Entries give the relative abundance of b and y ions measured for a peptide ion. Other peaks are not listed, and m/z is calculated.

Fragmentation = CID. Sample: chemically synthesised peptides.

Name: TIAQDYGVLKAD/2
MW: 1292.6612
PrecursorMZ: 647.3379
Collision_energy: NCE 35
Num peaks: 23
205.082 5 y2
215.139 8 b2
286.176 6 b3
333.177 29 y3
414.235 5 b4
440.724 3 y8++
446.261 29 y4
504.753 5 y9++
529.262 21 b5
540.272 52 y10++
545.329 24 y5
580.819 100 b11++
596.814 22 y11++
602.351 60 y6
692.325 11 b6
749.346 24 b7
765.414 32 y7
848.415 25 b8
880.441 21 y8
961.499 44 b9
1008.500 17 y9
1079.537 70 y10
1089.594 27 b10

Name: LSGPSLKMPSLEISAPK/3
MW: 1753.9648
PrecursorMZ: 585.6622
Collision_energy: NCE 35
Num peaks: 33
201.123 6 b2
244.166 4 y2
258.145 1 b3
315.203 3 y3
379.226 3 y7++
402.235 8 y4
407.728 1 b8++
442.230 2 b5
456.255 4 b9++
471.269 23 y9++
499.771 21 b10++
515.319 14 y5
536.789 7 y10++
555.314 4 b6
556.313 4 b11++
600.836 8 y11++
620.834 3 b12++
644.361 18 y6
657.378 6 y12++
677.376 3 b13++
683.409 3 b7
700.895 9 y13++
720.892 3 b14++
749.421 22 y14++
756.411 3 b15++
757.445 8 y7
777.932 100 y15++
814.449 11 b8
821.448 41 y16++
844.477 5 y8
941.530 7 y9
998.534 2 b10
1072.571 1 y10

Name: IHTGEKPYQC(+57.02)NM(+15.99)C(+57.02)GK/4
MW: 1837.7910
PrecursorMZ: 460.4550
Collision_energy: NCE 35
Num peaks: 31
147.113 4 y1
204.134 11 y2
251.150 11 b2
256.104 6 y4++
269.635 2 b5++
313.125 6 y5++
333.682 9 b6++
352.198 64 b3
364.165 45 y3
393.141 17 y6++
405.526 23 b10+++
409.219 2 b4
434.519 9 y10+++
443.540 28 b11+++
463.740 6 b8++
477.534 2 y11+++
492.552 100 b12+++
511.200 36 y4
527.769 60 b9++
530.223 9 y13+++
538.262 6 b5
564.902 6 b14+++
575.910 6 y14+++
587.228 6 y9++
607.785 15 b10++
625.243 28 y5
651.275 2 y10++
664.806 23 b11++
666.357 11 b6
738.324 4 b12++
785.274 11 y6

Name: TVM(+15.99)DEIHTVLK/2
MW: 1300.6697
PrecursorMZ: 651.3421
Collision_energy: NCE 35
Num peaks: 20
201.123 3 b2
260.197 6 y2
348.159 3 b3
359.265 4 y3
460.313 17 y4
463.186 3 b4
551.284 100 y9++
578.289 2 b10++
592.228 4 b5
597.372 21 y5
600.818 7 y10++
705.312 2 b6
710.456 12 y6
839.499 9 y7
842.371 10 b7
943.419 4 b8
954.525 21 y8
1042.487 7 b9
1101.561 26 y9
1155.571 10 b10

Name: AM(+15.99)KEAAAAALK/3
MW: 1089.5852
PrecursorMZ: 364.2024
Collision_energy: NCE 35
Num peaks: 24
147.113 8 y1
174.091 21 b3++
201.639 17 y4++
219.080 8 b2
237.158 29 y5++
260.197 25 y2
272.676 12 y6++
274.131 21 b5++
308.195 4 y7++
309.649 62 b6++
331.234 83 y3
345.168 42 b7++
347.175 8 b3
380.687 38 b8++
402.271 92 y4
416.205 8 b9++
436.764 79 y9++
473.308 100 y5
476.217 8 b4
510.281 46 y10++
544.345 21 y6
547.254 17 b5
618.292 21 b6
689.329 8 b7

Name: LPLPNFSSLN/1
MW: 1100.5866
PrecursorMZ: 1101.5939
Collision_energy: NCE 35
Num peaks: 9
535.324 5 b5
567.277 3 y5
682.392 12 b6
769.424 6 b7
778.373 100 y7
856.456 19 b8
891.457 22 y8
969.540 54 b9
988.510 16 y9

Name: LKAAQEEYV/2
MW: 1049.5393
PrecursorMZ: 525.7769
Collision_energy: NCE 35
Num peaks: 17
242.186 28 b2
281.150 58 y2
313.223 3 b3
384.261 17 b4
385.706 10 b7++
410.192 13 y3
467.237 69 b8++
469.235 4 y8++
512.319 41 b5
539.235 15 y4
641.362 24 b6
667.293 19 y5
738.330 4 y6
770.404 95 b7
809.368 40 y7
933.468 100 b8
937.463 3 y8

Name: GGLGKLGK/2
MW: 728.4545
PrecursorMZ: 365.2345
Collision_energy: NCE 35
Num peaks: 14
147.113 3 y1
204.134 3 y2
228.134 15 b3
251.671 1 y5++
285.156 2 b4
308.213 26 y6++
317.218 4 y3
336.724 10 y7++
413.251 1 b5
445.313 3 y4
502.335 100 y5
526.335 3 b6
583.356 3 b7
615.419 9 y6

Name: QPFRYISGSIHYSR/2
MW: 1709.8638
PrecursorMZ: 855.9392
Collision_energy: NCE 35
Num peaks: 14
562.273 40 y4
643.836 40 b11++
669.849 40 y11++
675.357 20 y5
725.367 20 b12++
743.383 80 y12++
768.883 60 b13++
791.910 80 y13++
819.411 60 y7
906.443 80 y8
1019.527 60 y9
1149.605 40 b10
1182.590 100 y10
1536.759 40 b13

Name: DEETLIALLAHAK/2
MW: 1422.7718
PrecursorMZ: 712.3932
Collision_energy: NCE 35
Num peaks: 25
245.077 9 b2
355.209 15 y3
374.119 11 b3
426.246 30 y4
475.167 13 b4
525.837 17 y10++
539.330 36 y5
588.251 17 b5
590.358 17 y11++
603.822 2 b11++
639.340 6 b12++
652.414 43 y6
654.880 9 y12++
701.335 15 b6
723.451 81 y7
772.372 19 b7
836.535 100 y8
885.456 21 b8
949.619 30 y9
998.540 15 b9
1050.667 19 y10
1069.578 9 b10
1179.710 6 y11
1206.636 9 b11
1277.674 11 b12

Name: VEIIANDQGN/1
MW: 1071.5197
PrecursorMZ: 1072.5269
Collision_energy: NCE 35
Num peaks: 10
455.286 2 b4
526.324 18 b5
547.211 46 y5
618.248 100 y6
640.366 11 b6
731.332 67 y7
755.393 55 b7
844.416 32 y8
883.452 65 b8
940.473 51 b9

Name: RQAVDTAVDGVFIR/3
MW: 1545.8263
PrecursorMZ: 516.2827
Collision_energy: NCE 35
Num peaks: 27
175.119 6 y1
285.167 1 b2
288.203 16 y2
336.177 3 b6++
353.698 5 y6++
371.696 45 b7++
403.232 31 y7++
421.230 100 b8++
435.271 59 y3
438.751 3 y8++
455.272 4 b4
478.743 68 b9++
489.274 3 y9++
507.254 37 b10++
534.340 15 y4
556.788 69 b11++
570.299 3 b5
591.361 46 y5
630.323 37 b12++
631.841 7 y12++
671.347 7 b6
686.865 34 b13++
706.388 78 y6
742.384 50 b7
805.457 20 y7
841.453 5 b8
1013.501 4 b10

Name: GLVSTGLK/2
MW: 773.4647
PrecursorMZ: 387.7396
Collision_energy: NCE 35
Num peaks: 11
147.113 1 y1
171.113 32 b2
270.181 17 b3
302.687 12 y6++
317.218 3 y3
357.213 2 b4
359.229 2 y7++
418.266 4 y4
505.298 45 y5
604.366 100 y6
628.366 2 b7